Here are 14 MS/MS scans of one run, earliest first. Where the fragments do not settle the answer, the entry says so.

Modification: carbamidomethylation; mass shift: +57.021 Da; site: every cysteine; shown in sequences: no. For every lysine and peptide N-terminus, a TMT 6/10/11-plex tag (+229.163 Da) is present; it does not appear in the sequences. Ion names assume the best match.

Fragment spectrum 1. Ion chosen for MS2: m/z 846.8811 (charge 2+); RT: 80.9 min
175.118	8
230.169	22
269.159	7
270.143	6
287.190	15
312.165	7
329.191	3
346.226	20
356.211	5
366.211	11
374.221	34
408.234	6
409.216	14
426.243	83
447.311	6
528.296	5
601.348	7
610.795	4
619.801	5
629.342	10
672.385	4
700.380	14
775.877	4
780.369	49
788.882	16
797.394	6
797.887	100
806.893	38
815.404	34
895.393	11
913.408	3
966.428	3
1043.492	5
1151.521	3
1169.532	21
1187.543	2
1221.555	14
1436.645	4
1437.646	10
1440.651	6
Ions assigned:
- 175.118: y1
- 230.169: intact tag
- 287.190: b1
- 312.165: y3-NH3
- 329.191: y3
- 346.226: a2
- 356.211: b2-H2O
- 374.221: b2
- 408.234: y4-H2O
- 409.216: y4-NH3
- 426.243: y4
- 528.296: b4
- 601.348: a5
- 629.342: b5
- 672.385: a6
- 700.380: b6
- 780.369: y10-H3PO4
- 797.394: b7-H2O
- 797.887: precursor-H3PO4^2
- 815.404: b7
- 895.393: y11-H3PO4
- 966.428: y12-H3PO4
- 1043.492: b11
- 1169.532: b13-H3PO4
- 1221.555: y15-H3PO4
Proposed peptides: {"GSPGTAN[Deamidated]GGGGGS[Phospho]PPGR": 0.90}
Protein: Flagellar associated protein (CHLRE_09g387689v5, A0A2K3DDV4)

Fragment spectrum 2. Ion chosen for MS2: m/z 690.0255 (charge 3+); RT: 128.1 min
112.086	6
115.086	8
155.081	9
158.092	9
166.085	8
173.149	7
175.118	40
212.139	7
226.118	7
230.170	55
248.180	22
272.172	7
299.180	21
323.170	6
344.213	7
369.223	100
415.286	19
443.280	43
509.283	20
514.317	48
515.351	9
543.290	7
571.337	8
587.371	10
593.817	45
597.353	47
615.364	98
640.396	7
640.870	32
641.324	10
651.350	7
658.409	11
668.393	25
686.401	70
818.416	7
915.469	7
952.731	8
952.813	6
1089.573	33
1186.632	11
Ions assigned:
- 112.086: imm(R-NH3)
- 158.092: y1-NH3
- 175.118: y1
- 226.118: internal-PQ
- 230.170: intact tag
- 272.172: y2
- 323.170: internal-PPQ
- 344.213: b2
- 369.223: y3
- 415.286: a3
- 443.280: b3
- 509.283: y5-H3PO4
- 514.317: b4
- 587.371: a5
- 593.817: y11-H3PO4^2
- 597.353: b5-H2O
- 615.364: b5
- 658.409: a6
- 668.393: b6-H2O
- 686.401: b6
- 1089.573: y10-H3PO4
- 1186.632: y11-H3PO4
Proposed peptides: {"GGVATAPPPQQQVGT[Phospho]PPR with an M+1 precursor": 0.98}
Protein: non-specific serine/threonine protein kinase (FA2, Q8S3U7)

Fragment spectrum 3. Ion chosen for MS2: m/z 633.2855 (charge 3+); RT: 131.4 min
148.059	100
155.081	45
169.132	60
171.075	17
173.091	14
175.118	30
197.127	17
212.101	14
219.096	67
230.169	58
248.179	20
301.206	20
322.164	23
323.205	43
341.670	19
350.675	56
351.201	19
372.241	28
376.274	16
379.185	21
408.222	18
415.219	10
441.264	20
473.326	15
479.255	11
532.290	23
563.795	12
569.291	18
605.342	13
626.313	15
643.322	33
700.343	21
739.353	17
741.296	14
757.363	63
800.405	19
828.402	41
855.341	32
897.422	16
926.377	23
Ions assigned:
- 148.059: y1
- 155.081: internal-GP
- 169.132: internal-PV-CO
- 197.127: internal-PV
- 212.101: internal-GPG
- 219.096: y2
- 230.169: intact tag
- 301.206: b1
- 351.201: internal-PGPV
- 372.241: b2
- 415.219: y4
- 441.264: b3-H3PO4
- 569.291: y6
- 626.313: y7
- 643.322: b5-H3PO4
- 700.343: b6-H3PO4
- 741.296: b5
- 757.363: b7-H3PO4
- 828.402: b8-H3PO4
- 855.341: b7
- 926.377: b8
Proposed peptides: {"AAS[Phospho]SDGGASTSAGPGPVAE": 0.75, "AASS[Phospho]DGGASTSAGPGPVAE": 0.25}
The peaks do not settle the modification site.
Protein: Protein kinase domain-containing protein (CHLRE_10g434500v5, A0A2K3DA31)

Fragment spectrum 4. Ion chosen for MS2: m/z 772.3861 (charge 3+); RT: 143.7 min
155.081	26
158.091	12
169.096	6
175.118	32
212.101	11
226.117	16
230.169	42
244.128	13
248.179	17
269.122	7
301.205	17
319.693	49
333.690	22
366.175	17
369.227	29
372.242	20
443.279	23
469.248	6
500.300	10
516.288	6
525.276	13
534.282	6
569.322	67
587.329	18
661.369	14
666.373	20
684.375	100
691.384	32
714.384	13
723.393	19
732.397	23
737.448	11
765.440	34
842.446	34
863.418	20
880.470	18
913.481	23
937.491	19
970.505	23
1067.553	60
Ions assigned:
- 155.081: internal-PG
- 158.091: y1-NH3
- 169.096: internal-PA
- 175.118: y1
- 212.101: internal-NP
- 226.117: internal-PGA
- 230.169: intact tag
- 269.122: internal-NPG
- 301.205: b1
- 372.242: b2
- 443.279: b3
- 500.300: b4
- 516.288: y6
- 525.276: y13-H2O^2
- 534.282: y13^2
- 569.322: b5-H3PO4
- 587.329: y7
- 666.373: b6-H3PO4
- 684.375: y8
- 765.440: b7-H3PO4
- 842.446: y10
- 863.418: b7
- 880.470: b8-H3PO4
- 913.481: y11
- 937.491: b9-H3PO4
- 970.505: y12
- 1067.553: y13
Proposed peptides: {"AAAGS[Phospho]PVN[Deamidated]GVNPGAGTPAAAAAGR": 0.90}
Protein: non-specific serine/threonine protein kinase (CHLRE_02g107800v5, A0A2K3E2S1)

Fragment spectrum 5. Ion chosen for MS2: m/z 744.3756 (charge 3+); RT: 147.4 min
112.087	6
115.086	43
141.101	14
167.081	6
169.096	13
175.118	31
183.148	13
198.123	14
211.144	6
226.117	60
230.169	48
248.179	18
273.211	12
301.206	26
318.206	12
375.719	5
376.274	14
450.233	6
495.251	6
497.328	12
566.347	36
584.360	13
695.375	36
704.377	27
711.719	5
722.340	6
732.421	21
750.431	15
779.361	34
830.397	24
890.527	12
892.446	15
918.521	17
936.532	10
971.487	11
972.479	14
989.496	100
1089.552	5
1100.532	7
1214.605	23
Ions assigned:
- 112.087: imm(R-NH3)
- 141.101: internal-PA-CO
- 169.096: internal-PA
- 175.118: y1
- 183.148: internal-PL-CO
- 198.123: internal-PQ-CO
- 211.144: internal-PL
- 226.117: internal-PQ
- 230.169: intact tag
- 273.211: a1
- 301.206: b1
- 495.251: y10^2
- 497.328: b3
- 566.347: b4-H2O
- 584.360: b4
- 722.340: y7
- 750.431: b6-H3PO4
- 779.361: y8
- 830.397: b6-H2O
- 892.446: y9
- 918.521: b8-H3PO4
- 971.487: y10-H2O
- 972.479: y10-NH3
- 989.496: y10
- 1100.532: y11-NH3
- 1214.605: y12
Proposed peptides: {"APVSPS[Phospho]PAPQPLGSSANSTR with an M+1 precursor": 0.60, "APVS[Phospho]PSPAPQPLGSSANSTR with an M+1 precursor": 0.40}
The peaks do not settle the modification site.
Protein: Uncharacterized protein (CHLRE_07g322600v5, A0A2K3DJ48)

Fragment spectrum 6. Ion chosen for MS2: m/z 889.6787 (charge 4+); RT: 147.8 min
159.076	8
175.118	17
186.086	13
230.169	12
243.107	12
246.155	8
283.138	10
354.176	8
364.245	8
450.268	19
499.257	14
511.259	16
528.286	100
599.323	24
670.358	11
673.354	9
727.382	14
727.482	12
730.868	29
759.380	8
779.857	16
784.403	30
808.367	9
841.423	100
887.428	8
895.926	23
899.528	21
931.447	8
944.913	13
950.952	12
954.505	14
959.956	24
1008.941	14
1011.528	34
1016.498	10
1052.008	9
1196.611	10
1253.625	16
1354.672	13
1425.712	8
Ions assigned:
- 159.076: internal-GT
- 175.118: y1
- 186.086: internal-GQ
- 230.169: intact tag
- 243.107: internal-GGQ
- 246.155: y2
- 283.138: internal-PGQ
- 354.176: internal-APGQ
- 364.245: b3-H2O^2
- 450.268: b5-H2O^2
- 511.259: y5-NH3
- 528.286: y5
- 599.323: y6
- 670.358: y7
- 673.354: b11-H3PO4^2
- 727.382: y8
- 727.482: b3-H2O
- 730.868: b12-H3PO4^2
- 759.380: b13-H3PO4^2
- 779.857: b12^2
- 784.403: y9
- 808.367: b13^2
- 841.423: y10
- 895.926: b16-H3PO4^2
- 899.528: b5-H2O
- 931.447: b17-H3PO4^2
- 944.913: b16^2
- 954.505: y11
- 959.956: b18-H3PO4^2
- 1008.941: b18^2
- 1011.528: y12
- 1016.498: b19-H3PO4^2
- 1052.008: b20-H3PO4^2
- 1196.611: y14
- 1253.625: y15
- 1354.672: y16
- 1425.712: y17
Proposed peptides: {"AKSGDGGT[Phospho]SSGN[Deamidated]GTGDAGLATGGQGLGGGAAPGQAR with an M+1 precursor": 0.90}
Protein: PLAT domain-containing protein (CHLRE_03g166800v5, A0A2K3DWS6)

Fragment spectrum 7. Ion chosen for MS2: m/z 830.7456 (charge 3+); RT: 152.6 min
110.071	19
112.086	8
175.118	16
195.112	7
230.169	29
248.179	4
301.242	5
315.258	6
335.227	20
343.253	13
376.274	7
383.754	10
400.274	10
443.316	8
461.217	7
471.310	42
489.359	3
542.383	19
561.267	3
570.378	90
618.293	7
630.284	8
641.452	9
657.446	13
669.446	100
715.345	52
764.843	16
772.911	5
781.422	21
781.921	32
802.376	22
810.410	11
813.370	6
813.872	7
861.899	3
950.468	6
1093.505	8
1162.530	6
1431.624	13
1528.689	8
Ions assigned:
- 110.071: imm(H)
- 112.086: imm(R-NH3)
- 175.118: y1
- 195.112: internal-PP
- 230.169: intact tag
- 315.258: a1
- 343.253: b1
- 443.316: a2
- 461.217: y11-H2O^2
- 471.310: b2
- 542.383: a3
- 561.267: y7
- 570.378: b3
- 618.293: y8
- 641.452: a4
- 669.446: b4
- 715.345: y9
- 764.843: y18-H3PO4^2
- 802.376: y10
- 813.370: y19-H3PO4^2
- 813.872: y19-H3PO4^2 13C
- 861.899: y20-H3PO4^2
- 1093.505: y13
- 1162.530: y14-H3PO4
- 1431.624: y17-H3PO4
- 1528.689: y18-H3PO4
Proposed peptides: {"LQVVPPPPGDS[Phospho]PGHSPGGGASGGR with an M+1 precursor": 0.98}
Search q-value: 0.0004 | Protein: Uncharacterized protein (CHLRE_08g367250v5, A0A2K3DGY1)

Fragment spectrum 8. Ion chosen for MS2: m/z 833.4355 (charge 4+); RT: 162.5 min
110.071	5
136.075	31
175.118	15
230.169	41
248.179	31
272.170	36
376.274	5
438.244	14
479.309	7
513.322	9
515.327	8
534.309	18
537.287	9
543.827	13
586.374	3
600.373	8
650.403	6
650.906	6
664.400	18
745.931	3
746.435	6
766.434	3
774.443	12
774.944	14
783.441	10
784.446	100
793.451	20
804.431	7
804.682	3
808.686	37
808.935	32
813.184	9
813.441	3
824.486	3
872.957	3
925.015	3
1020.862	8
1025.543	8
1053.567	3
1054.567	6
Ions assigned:
- 136.075: imm(Y)
- 175.118: y1
- 230.169: intact tag
- 272.170: y2
- 438.244: y4-H3PO4
- 479.309: b4^2
- 534.309: y8-H3PO4^2
- 543.827: b5^2
- 600.373: b6^2
- 664.400: b7^2
- 745.931: b8^2
- 746.435: b8^2 13C
- 774.443: b9^2
- 774.944: b9^2 13C
Proposed peptides: {"IQKEELQYGVSNSNDGTNKPS[Phospho]PR with an M+2 precursor": 0.90}
Protein: Uncharacterized protein (CHLRE_11g468850v5, A0A2K3D882)

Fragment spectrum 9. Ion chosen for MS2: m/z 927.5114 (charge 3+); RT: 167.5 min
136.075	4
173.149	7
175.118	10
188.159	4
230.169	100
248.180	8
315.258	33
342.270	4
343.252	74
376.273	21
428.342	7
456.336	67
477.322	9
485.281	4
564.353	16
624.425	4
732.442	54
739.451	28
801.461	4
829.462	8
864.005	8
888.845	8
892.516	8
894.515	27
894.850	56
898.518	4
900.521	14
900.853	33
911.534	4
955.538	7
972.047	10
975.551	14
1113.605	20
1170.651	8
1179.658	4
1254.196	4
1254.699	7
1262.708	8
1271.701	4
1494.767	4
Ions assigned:
- 230.169: intact tag
- 315.258: a1
- 343.252: b1
- 376.273: y1
- 428.342: a2
- 456.336: b2
- 477.322: y2
- 564.353: y3
- 624.425: b4
- 732.442: y5
- 739.451: b5
- 801.461: y6-H3PO4
- 864.005: b12^2
- 892.516: b13^2
- 894.515: precursor-H3PO4^3
- 894.850: precursor-H3PO4^3 13C
- 898.518: y7-H3PO4
- 911.534: b7
- 955.538: y8-H3PO4
- 972.047: y15-H3PO4^2
- 975.551: b15-H3PO4^2
- 1113.605: y18-H3PO4^2
Proposed peptides: {"ILPADATQTQTKGPS[Phospho]PASTK with an M+1 precursor": 0.99}
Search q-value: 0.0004 | Protein: Flagellar radial spoke protein 3 (RSP3, P12759)

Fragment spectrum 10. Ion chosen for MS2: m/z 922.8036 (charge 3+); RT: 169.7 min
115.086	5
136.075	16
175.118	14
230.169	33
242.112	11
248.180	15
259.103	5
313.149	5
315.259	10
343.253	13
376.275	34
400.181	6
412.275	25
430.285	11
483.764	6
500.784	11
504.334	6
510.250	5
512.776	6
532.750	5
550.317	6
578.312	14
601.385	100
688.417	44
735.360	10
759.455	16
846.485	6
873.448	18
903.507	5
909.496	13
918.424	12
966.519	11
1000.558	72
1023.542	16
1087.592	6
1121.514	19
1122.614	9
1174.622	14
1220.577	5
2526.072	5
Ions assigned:
- 230.169: intact tag
- 242.112: internal-SPG
- 259.103: internal-GSGG
- 313.149: internal-SPQ
- 315.259: a1
- 343.253: b1
- 376.275: y1
- 400.181: internal-PGSAS
- 412.275: b2-H3PO4
- 500.784: y8^2
- 504.334: y2
- 510.250: b2
- 601.385: y3
- 688.417: y4
- 735.360: b5
- 759.455: y5
- 846.485: y6
- 903.507: y7
- 909.496: b9-H3PO4
- 918.424: b8-H2O
- 966.519: b10-H3PO4
- 1000.558: y8
- 1023.542: b11-H3PO4
- 1087.592: y9
- 1121.514: b11
- 1122.614: b12-H3PO4
- 1174.622: y10
- 1220.577: b12
Proposed peptides: {"IS[Phospho]PGAGGSAGGVGSGGLSSPGSASPQK with an M+1 precursor": 0.99}
Protein: EF-hand domain-containing protein (CHLRE_09g399215v5, A0A2K3DEV8)

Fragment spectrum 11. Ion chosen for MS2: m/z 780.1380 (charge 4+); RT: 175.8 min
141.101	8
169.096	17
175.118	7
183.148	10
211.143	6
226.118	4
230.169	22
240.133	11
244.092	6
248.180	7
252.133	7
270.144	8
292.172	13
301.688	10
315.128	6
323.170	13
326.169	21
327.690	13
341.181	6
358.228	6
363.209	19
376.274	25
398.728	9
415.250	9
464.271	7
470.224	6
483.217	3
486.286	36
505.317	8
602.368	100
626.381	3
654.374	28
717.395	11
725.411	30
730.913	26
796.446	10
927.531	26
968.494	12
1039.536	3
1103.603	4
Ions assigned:
- 141.101: internal-AP-CO
- 169.096: internal-AP
- 183.148: internal-PL-CO
- 211.143: internal-PL
- 230.169: intact tag
- 240.133: internal-AAP
- 244.092: internal-AGD
- 252.133: internal-TPA-H2O
- 270.144: internal-TPA
- 301.688: y3^2
- 315.128: internal-AAGD
- 326.169: internal-PLD
- 341.181: internal-PAAT
- 376.274: y1
- 415.250: b3
- 464.271: y6^2
- 470.224: internal-PAATE
- 483.217: internal-PAAAGD
- 486.286: b4
- 505.317: y2
- 602.368: y3
- 626.381: a6
- 654.374: b6
- 717.395: y4
- 725.411: b7
- 796.446: b8
- 927.531: y6
- 968.494: b10
- 1039.536: b11
Proposed peptides: {"GGAAPAAAGDASGSTPAT[Phospho]PAATEPLDPEK with an M+1 precursor": 0.30, "GGAAPAAAGDASGST[Phospho]PATPAATEPLDPEK with an M+1 precursor": 0.30, "GGAAPAAAGDAS[Phospho]GSTPATPAATEPLDPEK with an M+1 precursor": 0.10, "GGAAPAAAGDASGS[Phospho]TPATPAATEPLDPEK with an M+1 precursor": 0.10, "another sequence or form": 0.20}
The peaks do not settle the modification site.

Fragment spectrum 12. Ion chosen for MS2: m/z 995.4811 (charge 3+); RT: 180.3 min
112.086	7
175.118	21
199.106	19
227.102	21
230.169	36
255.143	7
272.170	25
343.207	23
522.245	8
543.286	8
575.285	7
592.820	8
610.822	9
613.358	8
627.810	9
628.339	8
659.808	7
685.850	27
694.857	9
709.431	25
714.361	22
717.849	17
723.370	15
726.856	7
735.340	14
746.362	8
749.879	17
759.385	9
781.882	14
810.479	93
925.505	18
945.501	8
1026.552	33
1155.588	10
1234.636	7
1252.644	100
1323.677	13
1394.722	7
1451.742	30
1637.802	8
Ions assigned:
- 112.086: imm(R-NH3)
- 175.118: y1
- 199.106: internal-PE-CO
- 227.102: internal-PE
- 230.169: intact tag
- 255.143: y2-NH3
- 272.170: y2
- 343.207: y3
- 522.245: b7^2
- 575.285: b9-H3PO4^2
- 613.358: b4-H3PO4
- 709.431: y7
- 717.849: b12-H3PO4^2
- 746.362: b13-H3PO4^2
- 781.882: b14-H3PO4^2
- 810.479: y8
- 925.505: y9
- 945.501: b7-H3PO4
- 1026.552: y10
- 1155.588: y11
- 1234.636: y12-H2O
- 1252.644: y12
- 1323.677: y13
- 1394.722: y14
- 1451.742: y15
- 1637.802: y17
Proposed peptides: {"SARS[Phospho]FANM[Oxidation]GVADGAAPETDTGPLVAPR with an M+1 precursor": 0.50, "S[Phospho]ARSFANM[Oxidation]GVADGAAPETDTGPLVAPR with an M+1 precursor": 0.50}
The peaks do not settle the modification site.
Protein: Cilia- and flagella-associated protein 74 (CFAP74, D4P3R7)

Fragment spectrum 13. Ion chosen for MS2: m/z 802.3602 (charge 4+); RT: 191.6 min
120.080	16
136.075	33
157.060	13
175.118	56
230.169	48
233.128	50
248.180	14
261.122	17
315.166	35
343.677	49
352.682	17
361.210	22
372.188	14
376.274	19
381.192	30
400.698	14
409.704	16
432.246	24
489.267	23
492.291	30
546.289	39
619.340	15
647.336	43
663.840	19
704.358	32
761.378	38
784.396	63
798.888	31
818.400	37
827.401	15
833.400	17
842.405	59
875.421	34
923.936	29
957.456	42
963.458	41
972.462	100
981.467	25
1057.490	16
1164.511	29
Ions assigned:
- 120.080: imm(F)
- 136.075: imm(Y)
- 175.118: y1
- 230.169: intact tag
- 233.128: internal-PY-CO
- 261.122: internal-PY
- 361.210: b1
- 432.246: b2
- 489.267: b3
- 492.291: y4
- 546.289: b4
- 619.340: a5
- 647.336: b5
- 663.840: y11^2
- 704.358: b6
- 761.378: b7
- 784.396: y6
- 798.888: y15-H3PO4^2
- 818.400: b8
- 842.405: y16-H3PO4^2
- 875.421: b9
- 923.936: y17-H3PO4^2
- 972.462: y18-H3PO4^2
- 1057.490: y9
- 1164.511: b12
Proposed peptides: {"MAGGTGGGGSSDPYSGGSS[Phospho]LRGTDYEAFVR with an M+1 precursor": 0.65, "MAGGTGGGGSSDPYSGGS[Phospho]SLRGTDYEAFVR with an M+1 precursor": 0.30}
The peaks do not settle the modification site.
Protein: Uncharacterized protein (CHLRE_01g012800v5, A8HPD5)

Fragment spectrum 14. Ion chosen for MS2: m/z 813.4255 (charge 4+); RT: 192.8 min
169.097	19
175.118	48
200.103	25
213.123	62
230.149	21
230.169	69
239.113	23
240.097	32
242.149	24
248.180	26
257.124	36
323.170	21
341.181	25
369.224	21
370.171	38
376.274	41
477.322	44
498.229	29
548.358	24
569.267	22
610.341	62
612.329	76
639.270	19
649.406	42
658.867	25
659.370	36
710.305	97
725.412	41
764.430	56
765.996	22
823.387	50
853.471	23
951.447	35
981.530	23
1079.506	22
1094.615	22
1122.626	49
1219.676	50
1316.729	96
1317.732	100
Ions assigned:
- 175.118: y1
- 200.103: internal-QA
- 230.169: intact tag
- 242.149: internal-IQ
- 257.124: internal-QQ
- 341.181: internal-AATP
- 369.224: y3
- 370.171: internal-PSGQ
- 498.229: internal-PSGQQ
- 569.267: internal-PSGQQA
- 610.341: y11^2
- 612.329: b6-H3PO4
- 639.270: b5
- 658.867: y12^2
- 659.370: y12^2 13C
- 710.305: b6
- 725.412: b7-H3PO4
- 823.387: b7
- 853.471: b8-H3PO4
- 951.447: b8
- 981.530: b9-H3PO4
- 1079.506: b9
- 1094.615: b10-H3PO4
- 1122.626: y10
- 1219.676: y11
- 1316.729: y12
- 1317.732: y12 13C
Proposed peptides: {"AGS[Phospho]GGAIQQLPSGQQAATPPPLLQQSSPPR with an M+2 precursor": 0.90}
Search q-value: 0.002 | Protein: Uncharacterized protein (CHLRE_04g222550v5, A0A2K3DUC2)

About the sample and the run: The sample derives from Chlamydomonas reinhardtii. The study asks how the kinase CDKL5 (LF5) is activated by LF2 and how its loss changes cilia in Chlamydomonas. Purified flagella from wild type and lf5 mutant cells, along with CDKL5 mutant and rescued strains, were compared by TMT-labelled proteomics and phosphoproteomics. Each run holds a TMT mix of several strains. Flagella proteins separated by SDS-PAGE, in-gel trypsin digestion, TMT 6-plex labelling, high-pH reversed-phase fractionation (8 fractions) or Fe-NTA phosphopeptide enrichment; nanoLC C18 on Q Exactive Plus or Orbitrap Fusion. Sample conditions: method: TMT 6-plex, Q Exactive Plus. Protease: trypsin. The data were collected using HCD fragmentation.